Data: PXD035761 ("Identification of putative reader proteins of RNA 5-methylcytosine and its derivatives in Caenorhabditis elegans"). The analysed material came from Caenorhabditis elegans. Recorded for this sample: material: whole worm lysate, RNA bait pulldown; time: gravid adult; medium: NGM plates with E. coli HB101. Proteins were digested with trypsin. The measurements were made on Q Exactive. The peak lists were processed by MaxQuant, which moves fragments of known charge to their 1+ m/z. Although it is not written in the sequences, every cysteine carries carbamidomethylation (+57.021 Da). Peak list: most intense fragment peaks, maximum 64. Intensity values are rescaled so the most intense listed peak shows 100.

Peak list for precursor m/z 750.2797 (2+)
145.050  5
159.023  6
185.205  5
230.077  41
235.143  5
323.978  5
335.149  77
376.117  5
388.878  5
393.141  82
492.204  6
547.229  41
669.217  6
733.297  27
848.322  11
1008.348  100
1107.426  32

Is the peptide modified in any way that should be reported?
No, nothing to report.

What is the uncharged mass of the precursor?
1498.545 Da, from (m/z − 1.00728) × 2.

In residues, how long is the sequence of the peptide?
It has 12 residues.

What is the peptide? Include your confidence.
NDYVCDGEPDCR
Confidence: 99%
Other contenders: nothing close

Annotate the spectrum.
m/z 1008.348: y8+
m/z 393.141: b3+
m/z 335.149: y2+
m/z 230.077: b2+
m/z 547.229: y4+
m/z 1107.426: y9+
m/z 733.297: y6+
m/z 848.322: y7+
m/z 492.204: b4+
m/z 376.117: b3-NH3+

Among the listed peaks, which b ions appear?
b2, b3 and b4.